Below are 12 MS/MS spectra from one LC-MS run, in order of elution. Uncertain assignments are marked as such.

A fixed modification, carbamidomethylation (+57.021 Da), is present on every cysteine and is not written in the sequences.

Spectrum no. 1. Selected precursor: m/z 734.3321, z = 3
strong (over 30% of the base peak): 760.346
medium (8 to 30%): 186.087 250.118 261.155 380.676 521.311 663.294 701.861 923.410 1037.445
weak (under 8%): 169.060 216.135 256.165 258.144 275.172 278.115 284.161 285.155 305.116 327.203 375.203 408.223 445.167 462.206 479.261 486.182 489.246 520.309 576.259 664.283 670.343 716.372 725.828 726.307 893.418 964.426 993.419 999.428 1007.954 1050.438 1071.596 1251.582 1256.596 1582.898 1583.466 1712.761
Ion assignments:
275.17: y2 +QK
576.26: y5 +GED
663.29: y6 +S
760.35: y7 +P
380.68: y7++
923.41: y8 +Y
462.21: y8++
1037.45: y9 +N
964.43: y17++
1007.95: y18++ +S
186.09: b2 +AN
445.17: b5 +SDG
993.42: b9
1050.44: b10 +G
258.14: y2-NH3
999.43: y18-NH3++
169.06: b2-NH3
250.12: int NY-CO
278.12: int NY
285.16: int GIN
486.18: int PSGED
ID: ANSDGYKEQGINYPSGEDQK as its M+1 isotope
Conf.: 99%
Chemical formula: C92H138N26O37
Share of listed intensity explained: 66%
Organism: Psylliodes chrysocephalus
Measured neutral mass: 2199.974 Da (M+1 peak)

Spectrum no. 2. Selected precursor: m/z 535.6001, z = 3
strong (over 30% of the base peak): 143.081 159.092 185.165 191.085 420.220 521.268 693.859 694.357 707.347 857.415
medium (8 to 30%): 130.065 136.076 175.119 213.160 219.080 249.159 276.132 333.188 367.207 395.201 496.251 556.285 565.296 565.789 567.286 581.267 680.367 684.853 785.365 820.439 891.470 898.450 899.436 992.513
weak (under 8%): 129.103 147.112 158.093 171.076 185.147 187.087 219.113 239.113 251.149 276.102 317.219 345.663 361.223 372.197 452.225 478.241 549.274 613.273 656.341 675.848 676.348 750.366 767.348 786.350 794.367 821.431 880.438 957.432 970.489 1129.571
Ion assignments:
175.12: y1 +R
333.19: y3 +GT
420.22: y4 +S
521.27: y5 +T
707.35: y6 +W
820.44: y7 +L
891.47: y8 +A
992.51: y9 +T
1129.57: y10 +H
565.30: y10++
693.86: y13++ +GSL
219.08: b2 +SM
276.10: b3 +G
613.27: b6 +SLH
785.37: b8 +TA
898.45: b9 +L
158.09: y1-NH3
345.66: y6-NH3++
556.29: y10-H2O++
656.34: y12-H2O++
684.85: y13-H2O++
750.37: y14-H2O++
767.35: b8-H2O
880.44: b9-H2O
191.09: a2
239.11: int HT
251.15: int LH
395.20: int GSLH
159.09: immonium W
694.36: y13++ 13C
ID: SMGSLHTALWTSGTR
Conf.: 75%
Measured neutral mass: 1603.778 Da

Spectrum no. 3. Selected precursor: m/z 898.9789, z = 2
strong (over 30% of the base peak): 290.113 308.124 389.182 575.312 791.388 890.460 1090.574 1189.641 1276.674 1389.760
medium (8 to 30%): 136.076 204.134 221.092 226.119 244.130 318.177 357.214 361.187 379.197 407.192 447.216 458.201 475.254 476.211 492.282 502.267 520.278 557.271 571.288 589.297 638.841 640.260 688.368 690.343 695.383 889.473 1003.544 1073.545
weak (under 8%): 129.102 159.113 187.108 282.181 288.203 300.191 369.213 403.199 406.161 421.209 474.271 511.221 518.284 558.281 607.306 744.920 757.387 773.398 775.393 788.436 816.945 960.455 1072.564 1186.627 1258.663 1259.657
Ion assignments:
204.13: y2 +GK
318.18: y3 +N
447.22: y4 +E
575.31: y5 +K
690.34: y6 +D
791.39: y7 +T
890.46: y8 +V
1003.54: y9 +I
1090.57: y10 +S
1189.64: y11 +V
1276.67: y12 +S
638.84: y12++
1389.76: y13 +L
695.38: y13++
744.92: y14++ +V
788.44: y15++ +S
816.95: y16++ +G
221.09: b2 +YG
308.12: b3 +S
407.19: b4 +V
520.28: b5 +L
607.31: b6 +S
129.10: y1-H2O
187.11: y2-NH3
1072.56: y10-H2O
1073.55: y10-NH3
1258.66: y12-H2O
1259.66: y12-NH3
290.11: b3-H2O
389.18: b4-H2O
589.30: b6-H2O
688.37: b7-H2O
775.39: b8-H2O
379.20: a4
492.28: a5
889.47: prec-H2O++
244.13: int DK
282.18: int SVL-H2O
300.19: int SVL
357.21: int GSVL
136.08: immonium Y
ID: YGSVLSVSIVTDKENGK as its M+1 isotope
Conf.: 99%
Chemical formula: C78H130N20O28
Share of listed intensity explained: 79%
Organism: Psylliodes chrysocephalus
Measured neutral mass: 1795.943 Da (M+1 peak)

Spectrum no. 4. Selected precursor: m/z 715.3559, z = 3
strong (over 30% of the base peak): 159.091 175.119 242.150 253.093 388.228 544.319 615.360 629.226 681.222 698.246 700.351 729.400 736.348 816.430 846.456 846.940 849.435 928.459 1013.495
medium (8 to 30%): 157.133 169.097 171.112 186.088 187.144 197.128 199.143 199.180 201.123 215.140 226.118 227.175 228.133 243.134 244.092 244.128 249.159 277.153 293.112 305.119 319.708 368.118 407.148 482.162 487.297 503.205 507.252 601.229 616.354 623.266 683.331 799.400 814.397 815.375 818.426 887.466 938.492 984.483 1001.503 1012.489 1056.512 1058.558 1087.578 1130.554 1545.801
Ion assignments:
175.12: y1 +R
388.23: y3 +NV
487.30: y4 +V
544.32: y5 +G
615.36: y6 +A
729.40: y7 +N
816.43: y8 +S
887.47: y9 +A
1001.50: y10 +N
1130.55: y11 +E
244.13: b2 +DK
623.27: b5 +YSE
736.35: b6 +I
849.44: b7 +L
1012.49: b8 +Y
799.40: y8-NH3
226.12: b2-H2O
228.13: int AGV
1013.50: b8 13C
ID: DKYSEILYENASNAGVNVR as its M+2 isotope
Conf.: 99%
Chemical formula: C92H144N26O33
Share of listed intensity explained: 41%
Organism: Psylliodes chrysocephalus
Measured neutral mass: 2143.046 Da (M+2 peak)

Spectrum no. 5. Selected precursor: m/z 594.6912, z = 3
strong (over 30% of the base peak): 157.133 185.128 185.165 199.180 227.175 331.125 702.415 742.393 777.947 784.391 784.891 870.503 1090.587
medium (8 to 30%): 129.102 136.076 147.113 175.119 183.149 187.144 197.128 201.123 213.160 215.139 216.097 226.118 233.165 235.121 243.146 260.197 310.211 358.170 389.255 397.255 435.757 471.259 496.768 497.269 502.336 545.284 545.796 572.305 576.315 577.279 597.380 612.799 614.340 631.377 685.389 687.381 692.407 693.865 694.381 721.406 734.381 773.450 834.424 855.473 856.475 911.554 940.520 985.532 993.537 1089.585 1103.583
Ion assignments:
175.12: y1 +R
389.26: y3 +TI
502.34: y4 +L
631.38: y5 +E
702.42: y6 +A
773.45: y7 +A
870.50: y8 +P
435.76: y8++
985.53: y9 +D
614.34: y11++ +NK
721.41: y13++ +TL
777.95: y14++ +L
227.18: b2 +LL
911.55: b8
685.39: y6-NH3
199.18: a2
358.17: int NKD
471.26: int LNKD
ID: LLLTLNKDPAAELTIR as its M+1 isotope
Conf.: 99%
Chemical formula: C80H141N21O24
Share of listed intensity explained: 35%
Organism: Psylliodes chrysocephalus
Measured neutral mass: 1781.052 Da (M+1 peak)

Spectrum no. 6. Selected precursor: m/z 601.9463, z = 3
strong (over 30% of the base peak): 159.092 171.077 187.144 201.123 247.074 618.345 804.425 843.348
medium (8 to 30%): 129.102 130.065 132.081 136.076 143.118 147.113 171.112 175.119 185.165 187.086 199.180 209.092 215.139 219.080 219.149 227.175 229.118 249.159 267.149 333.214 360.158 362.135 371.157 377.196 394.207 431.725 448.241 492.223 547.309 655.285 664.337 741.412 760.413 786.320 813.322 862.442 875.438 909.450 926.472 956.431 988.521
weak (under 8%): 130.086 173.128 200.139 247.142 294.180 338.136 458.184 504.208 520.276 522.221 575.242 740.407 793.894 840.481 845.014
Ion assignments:
147.11: y1 +K
333.21: y3 +SV
448.24: y4 +D
547.31: y5 +V
618.35: y6 +A
804.43: y7 +W
813.32: b8
129.10: y1-H2O
130.09: y1-NH3
394.21: y7-NH3++
209.09: b2-H2O
338.14: b3-H2O
522.22: b5-H2O
371.16: int PSAD
159.09: immonium W
ID: EPEPSADSWWAVDSVK as its M+1 isotope
Conf.: 90%
Chemical formula: C81H115N19O28
Share of listed intensity explained: 28%
Organism: Psylliodes chrysocephalus
Measured neutral mass: 1802.817 Da (M+1 peak)

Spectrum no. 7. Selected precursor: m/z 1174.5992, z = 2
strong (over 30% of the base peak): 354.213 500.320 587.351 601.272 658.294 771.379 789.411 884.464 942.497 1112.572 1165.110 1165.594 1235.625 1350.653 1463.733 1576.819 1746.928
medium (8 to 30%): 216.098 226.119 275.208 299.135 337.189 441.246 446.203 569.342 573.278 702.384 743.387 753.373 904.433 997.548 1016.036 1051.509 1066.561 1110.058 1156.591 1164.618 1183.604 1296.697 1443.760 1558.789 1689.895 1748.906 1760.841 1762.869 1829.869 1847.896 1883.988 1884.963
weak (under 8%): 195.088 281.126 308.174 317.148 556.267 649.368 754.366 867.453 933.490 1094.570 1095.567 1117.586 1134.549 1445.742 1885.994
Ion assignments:
275.21: y2 +KK
500.32: y4 +PQ
587.35: y5 +S
702.38: y6 +D
789.41: y7 +S
904.43: y8 +D
1051.51: y9 +F
1235.63: y11 +AL
1350.65: y12 +D
1463.73: y13 +L
1576.82: y14 +L
1689.90: y15 +I
1746.93: y16 +G
1883.99: y17 +H
942.50: y17++
1016.04: y18++ +F
1066.56: y19++ +T
216.10: b2 +NT
317.15: b3 +T
601.27: b5 +FH
658.29: b6 +G
771.38: b7 +I
884.46: b8 +L
997.55: b9 +L
1112.57: b10 +D
1183.60: b11 +A
1296.70: b12 +L
1443.76: b13 +F
1558.79: b14 +D
1760.84: b16 +SD
1847.90: b17 +S
569.34: y5-H2O
933.49: y17-H2O++
299.14: b3-H2O
446.20: b4-H2O
753.37: b7-H2O
1094.57: b10-H2O
1829.87: b17-H2O
573.28: a5
743.39: a7
1165.59: prec-NH3++
195.09: int HG
226.12: int PQ
308.17: int HGI
354.21: int PQK
441.25: int SPQK
1095.57: b10-H2O 13C
ID: NTTFHGILLDALFDSDSPQKK as its M+1 isotope
Conf.: 99%
Chemical formula: C105H163N27O34
Share of listed intensity explained: 88%
Organism: Psylliodes chrysocephalus
Measured neutral mass: 2347.184 Da (M+1 peak)

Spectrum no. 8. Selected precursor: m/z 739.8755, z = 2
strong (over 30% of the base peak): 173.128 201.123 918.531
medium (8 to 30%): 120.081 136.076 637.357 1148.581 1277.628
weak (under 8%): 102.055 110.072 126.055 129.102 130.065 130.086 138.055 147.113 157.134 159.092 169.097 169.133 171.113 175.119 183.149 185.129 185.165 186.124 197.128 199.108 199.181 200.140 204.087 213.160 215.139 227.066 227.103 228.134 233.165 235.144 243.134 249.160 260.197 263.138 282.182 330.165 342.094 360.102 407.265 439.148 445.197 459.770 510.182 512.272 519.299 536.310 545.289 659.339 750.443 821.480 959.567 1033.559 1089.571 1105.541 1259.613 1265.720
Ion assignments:
147.11: y1 +K
260.20: y2 +L
407.27: y3 +F
536.31: y4 +E
637.36: y5 +T
750.44: y6 +L
821.48: y7 +A
918.53: y8 +P
459.77: y8++
1033.56: y9 +D
1148.58: y10 +D
1277.63: y11 +E
201.12: b2 +SI
330.17: b3 +E
445.20: b4 +D
129.10: y1-H2O
130.09: y1-NH3
1259.61: y11-H2O
173.13: a2
157.13: int AL-CO
169.10: int PA
185.13: int AL
197.13: int LT-H2O
215.14: int LT
243.13: int IE
282.18: int PAL
342.09: int EDD-H2O
360.10: int EDD
512.27: int PALTE
659.34: int PALTEF
102.06: immonium E
120.08: immonium F
ID: SIEDDPALTEFLK as its M+1 isotope
Conf.: 99%
Chemical formula: C66H104N14O24
Share of listed intensity explained: 73%
Organism: Psylliodes chrysocephalus
Measured neutral mass: 1477.736 Da (M+1 peak)

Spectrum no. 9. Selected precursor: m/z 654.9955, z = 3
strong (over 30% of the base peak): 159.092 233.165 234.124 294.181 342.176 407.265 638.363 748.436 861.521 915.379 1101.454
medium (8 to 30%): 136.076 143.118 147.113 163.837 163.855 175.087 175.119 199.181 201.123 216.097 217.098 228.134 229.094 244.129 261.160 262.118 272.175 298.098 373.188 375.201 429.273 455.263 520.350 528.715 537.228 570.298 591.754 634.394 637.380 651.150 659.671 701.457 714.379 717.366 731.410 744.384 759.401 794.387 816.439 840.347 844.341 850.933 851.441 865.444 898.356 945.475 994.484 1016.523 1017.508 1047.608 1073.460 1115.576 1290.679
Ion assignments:
147.11: y1 +K
294.18: y2 +F
407.27: y3 +L
520.35: y4 +I
634.39: y5 +N
748.44: y6 +N
861.52: y7 +I
1047.61: y8 +W
1290.68: y11 +GDA
714.38: y12++ +H
794.39: y13++ +C
850.93: y14++ +L
262.12: b2 +NF
375.20: b3 +L
844.34: b7
915.38: b8 +A
1101.45: b9 +W
731.41: y6-NH3
898.36: b8-NH3
234.12: a2
1073.46: a9
228.13: int IN
229.09: int NN
233.17: int FL-CO
261.16: int FL
298.10: int CH
342.18: int INN
455.26: int INNI
159.09: immonium W
851.44: y14++ 13C
ID: NFLCHGDAWINNILFK as its M+1 isotope
Conf.: 99%
Chemical formula: C91H132N24O23S
Share of listed intensity explained: 62%
Organism: Psylliodes chrysocephalus
Measured neutral mass: 1961.965 Da (M+1 peak)

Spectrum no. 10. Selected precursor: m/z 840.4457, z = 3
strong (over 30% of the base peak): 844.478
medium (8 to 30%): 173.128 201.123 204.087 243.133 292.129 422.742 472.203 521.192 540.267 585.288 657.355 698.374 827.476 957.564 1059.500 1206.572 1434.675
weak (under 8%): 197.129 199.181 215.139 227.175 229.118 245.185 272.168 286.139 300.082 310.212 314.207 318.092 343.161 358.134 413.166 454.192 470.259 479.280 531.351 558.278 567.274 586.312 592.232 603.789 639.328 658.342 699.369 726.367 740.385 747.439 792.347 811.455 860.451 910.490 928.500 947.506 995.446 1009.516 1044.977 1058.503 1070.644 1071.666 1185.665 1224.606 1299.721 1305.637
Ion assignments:
531.35: y5
844.48: y8 +PSE
422.74: y8++
957.56: y9 +I
479.28: y9++
1070.64: y10 +I
1185.67: y11 +D
1299.72: y12 +N
201.12: b2 +SI
314.21: b3 +L
558.28: b5 +ED
657.36: b6 +V
928.50: b9 +SLA
540.27: b5-H2O
639.33: b6-H2O
726.37: b7-H2O
910.49: b9-H2O
173.13: a2
199.18: int IL-CO
215.14: int LE-CO
227.18: int IL
229.12: int DI
243.13: int LE
292.13: int YQ
343.16: int NDI
358.13: int QND
472.20: int PSESA
585.29: int PSESAI
ID: SILEDVSLAYQNDIIPSESAILK as its M+1 isotope
Conf.: 90%
Other possibilities: SILEDVSLAYQ[+0.9840]NDIIPSESAILK, 5%
The extra dalton could be deamidation or an isotope peak.
Chemical formula: C112H184N26O39
Share of listed intensity explained: 60%
Organism: Psylliodes chrysocephalus
Measured neutral mass: 2518.315 Da (M+1 peak)

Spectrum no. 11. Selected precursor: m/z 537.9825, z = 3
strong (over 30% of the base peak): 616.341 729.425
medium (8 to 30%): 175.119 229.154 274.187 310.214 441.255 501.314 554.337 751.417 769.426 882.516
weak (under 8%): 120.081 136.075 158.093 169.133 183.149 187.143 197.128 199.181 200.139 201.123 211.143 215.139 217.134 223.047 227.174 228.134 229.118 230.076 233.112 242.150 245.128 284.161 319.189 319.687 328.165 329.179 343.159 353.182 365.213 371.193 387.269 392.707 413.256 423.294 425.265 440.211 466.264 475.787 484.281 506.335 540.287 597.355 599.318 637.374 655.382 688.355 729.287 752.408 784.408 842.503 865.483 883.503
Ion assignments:
175.12: y1 +R
274.19: y2 +V
387.27: y3 +L
501.31: y4 +N
616.34: y5 +D
729.43: y6 +I
365.21: y6++
842.50: y7 +L
328.17: b3 +MPV
441.26: b4 +I
554.34: b5 +L
655.38: b6 +T
769.43: b7 +N
882.52: b8 +L
158.09: y1-NH3
484.28: y4-NH3
599.32: y5-NH3
637.37: b6-H2O
751.42: b7-H2O
752.41: b7-NH3
865.48: b8-NH3
413.26: a4
169.13: int PV-CO
187.14: int LT-CO
197.13: int PV
199.18: int IL-CO
200.14: int NL-CO
201.12: int ID-CO
215.14: int LT
227.17: int IL
228.13: int NL
229.12: int ID
230.08: int DN
310.21: int PVI
329.18: int LTN
343.16: int IDN
423.29: int PVIL
ID: MPVILTNLIDNLVR as its M+1 isotope
Conf.: 99%
Chemical formula: C72H127N19O20S
Share of listed intensity explained: 81%
Organism: Psylliodes chrysocephalus
Measured neutral mass: 1610.926 Da (M+1 peak)

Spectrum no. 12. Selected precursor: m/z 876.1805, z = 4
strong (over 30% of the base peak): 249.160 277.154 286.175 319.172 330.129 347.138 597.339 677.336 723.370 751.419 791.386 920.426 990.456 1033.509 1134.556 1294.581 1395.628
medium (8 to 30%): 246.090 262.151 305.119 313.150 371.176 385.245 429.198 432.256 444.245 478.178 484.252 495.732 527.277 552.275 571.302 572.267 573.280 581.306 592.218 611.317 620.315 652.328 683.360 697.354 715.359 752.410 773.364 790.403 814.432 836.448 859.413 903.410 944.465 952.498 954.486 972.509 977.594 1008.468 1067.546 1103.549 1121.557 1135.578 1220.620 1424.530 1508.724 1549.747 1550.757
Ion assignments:
262.15: y2 +SR
319.17: y3 +G
432.26: y4 +L
620.32: y6 +GM
677.34: y7 +G
791.39: y8 +N
920.43: y9 +E
1033.51: y10 +I
1134.56: y11 +T
1294.58: y12 +C
1395.63: y13 +T
1508.72: y14 +L
277.15: b2 +IY
790.40: b7
1008.47: b9 +MS
1121.56: b10 +L
1220.62: b11 +V
1549.75: b14 +VDD
773.36: y8-H2O
990.46: b9-H2O
1103.55: b10-H2O
249.16: a2
246.09: int GGM
330.13: int VDD
429.20: int VVDD
1550.76: b14 13C
ID: IYLDDGLMSLVVDDISGSVLTCTIENGGMLGSR as its M+1 isotope
Conf.: 99%
Chemical formula: C148H246N38O53S3
Share of listed intensity explained: 53%
Organism: Psylliodes chrysocephalus
Measured neutral mass: 3500.693 Da (M+1 peak)

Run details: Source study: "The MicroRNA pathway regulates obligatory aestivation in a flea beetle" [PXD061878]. The sample originates from Psylliodes chrysocephalus. Sample details: material: whole body, adult females (pool of 4). Proteins were proteolysed with trypsin. Peptides were fragmented with HCD and the spectra were recorded on Q Exactive.